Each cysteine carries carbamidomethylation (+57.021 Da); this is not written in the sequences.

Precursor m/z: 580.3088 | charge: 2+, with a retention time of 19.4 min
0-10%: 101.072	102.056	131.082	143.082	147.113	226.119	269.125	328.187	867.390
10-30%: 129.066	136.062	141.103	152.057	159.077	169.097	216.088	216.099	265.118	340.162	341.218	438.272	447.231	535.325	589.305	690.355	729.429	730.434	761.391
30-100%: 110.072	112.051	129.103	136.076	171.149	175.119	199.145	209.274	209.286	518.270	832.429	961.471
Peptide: VVEAATAAGGASR (confidence 99%)
PTMs: none | Matched intensity: 36% | Backbone bonds with an ion: 8 of 12 | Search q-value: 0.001
Fragment ions: {"E immonium": 102.056, "a2": 171.149, "y1": 175.119, "b2": 199.145, "internal GAS": 216.099, "b3": 328.187, "y5": 447.231, "y6": 518.270, "y7": 589.305, "y8": 690.355, "y9": 761.391, "y10": 832.429, "y11": 961.471}

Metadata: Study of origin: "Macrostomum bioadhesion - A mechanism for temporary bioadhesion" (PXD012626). The sample is from Macrostomum lignano. Recorded for this sample: strain: DV1; material: tail tissue; extract: deglycosylated. The protease used was trypsin. Measured on Q Exactive (HCD).